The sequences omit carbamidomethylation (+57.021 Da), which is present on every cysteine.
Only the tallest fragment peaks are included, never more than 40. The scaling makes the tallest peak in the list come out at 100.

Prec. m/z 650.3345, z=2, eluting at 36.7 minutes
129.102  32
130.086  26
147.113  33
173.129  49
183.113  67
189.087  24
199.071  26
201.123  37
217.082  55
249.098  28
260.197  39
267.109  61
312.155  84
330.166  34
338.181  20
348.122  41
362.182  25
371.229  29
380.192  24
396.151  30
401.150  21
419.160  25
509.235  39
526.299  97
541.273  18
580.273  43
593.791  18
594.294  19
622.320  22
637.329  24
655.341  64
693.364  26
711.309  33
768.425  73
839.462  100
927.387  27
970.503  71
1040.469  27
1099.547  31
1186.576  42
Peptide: ISEMALEHELK (prob. 99%)
Molecular formula: C56H94N14O19S; Intensity explained: 88%; Bond coverage: 9 of 10; Protein's organism: Homo sapiens; Measured neutral mass: 1298.654 Da; Order not shown by the fragments: H8-E9
Peak labels:
- y7, 839.46
- y4, 526.30
- b3-H2O, 312.16
- y6, 768.43
- y8, 970.50
- b2-H2O, 183.11
- y5, 655.34
- int. EH, 267.11
- int. SE, 217.08
- a2, 173.13
- y10, 1186.58
- int. SEM, 348.12
- int. LEHE, 509.24
- y2, 260.20
- b2, 201.12
- b3, 330.17
- y1, 147.11
- y1-H2O, 129.10
- y9, 1099.55
- int. EHE, 396.15
- y3-H2O, 371.23
- int. EH-H2O, 249.10
- b9, 1040.47
- int. SE-H2O, 199.07
- y1-NH3, 130.09
- int. LEH-H2O, 362.18
- int. SEMA, 419.16
- int. LEH, 380.19
- int. SE-CO, 189.09
- y5-H2O, 637.33
- y10^2 13C, 594.29
- y10^2, 593.79
- y9-H2O^2, 541.27

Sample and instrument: Taxon: Homo sapiens. The digesting enzyme was trypsin. The method of fragmentation was HCD.